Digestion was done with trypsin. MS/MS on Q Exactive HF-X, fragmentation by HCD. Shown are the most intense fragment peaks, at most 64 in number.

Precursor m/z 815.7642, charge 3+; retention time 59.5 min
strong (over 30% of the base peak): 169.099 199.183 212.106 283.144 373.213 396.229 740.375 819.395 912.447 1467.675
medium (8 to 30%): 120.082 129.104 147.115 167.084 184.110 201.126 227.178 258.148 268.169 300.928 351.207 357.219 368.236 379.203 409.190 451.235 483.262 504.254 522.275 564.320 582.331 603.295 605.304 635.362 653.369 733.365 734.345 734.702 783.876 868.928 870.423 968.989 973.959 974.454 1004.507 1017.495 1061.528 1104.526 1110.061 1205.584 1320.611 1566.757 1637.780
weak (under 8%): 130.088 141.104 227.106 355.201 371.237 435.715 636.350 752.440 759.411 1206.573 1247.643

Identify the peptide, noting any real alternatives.
LLPNALSVAVFDTSFHQTMPEK
Conf.: very high, 99%

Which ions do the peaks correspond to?
y1 at 147.12, y3 at 373.21, y4 at 504.25, y5 at 605.30, y6 at 733.37, y7 at 870.42, y7²⁺ at 435.72, y8 at 1017.50, y9 at 1104.53, y10 at 1205.58, y10²⁺ at 603.30, y11 at 1320.61, y12 at 1467.68, y12²⁺ at 734.35, y13 at 1566.76, y13²⁺ at 783.88, y14 at 1637.78, y14²⁺ at 819.40, y15²⁺ at 868.93, y16²⁺ at 912.45, y17²⁺ at 968.99, y18²⁺ at 1004.51, y19²⁺ at 1061.53, y20²⁺ at 1110.06, y20³⁺ at 740.38, b2 at 227.18, y1-H2O at 129.10, y1-NH3 at 130.09, y2-H2O at 258.15, y3-H2O at 355.20, a2 at 199.18, int PN-CO at 184.11, int LS at 201.13, int PN at 212.11, int PE at 227.11, int PNA at 283.14, int SVAV at 357.22, int LPNA at 396.23, int PNALS at 483.26, int PNALSV at 582.33, imm(F) at 120.08